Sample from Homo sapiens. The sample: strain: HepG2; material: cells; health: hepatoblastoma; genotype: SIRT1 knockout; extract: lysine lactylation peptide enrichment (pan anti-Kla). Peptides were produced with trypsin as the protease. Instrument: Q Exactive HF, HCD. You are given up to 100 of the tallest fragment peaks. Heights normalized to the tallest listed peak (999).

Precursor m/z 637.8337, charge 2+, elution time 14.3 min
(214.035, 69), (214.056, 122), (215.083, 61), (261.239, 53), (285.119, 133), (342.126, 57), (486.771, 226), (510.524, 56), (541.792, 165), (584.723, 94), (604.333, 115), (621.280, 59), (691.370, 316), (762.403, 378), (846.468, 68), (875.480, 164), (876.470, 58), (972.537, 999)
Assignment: SSQPLASK(lac)QEK, probability 0.70
Ions assigned:
285.119 → b3-H2O
486.771 → y8++
541.792 → y9-H2O++
604.333 → y4
691.370 → y5
762.403 → y6
875.480 → y7
972.537 → y8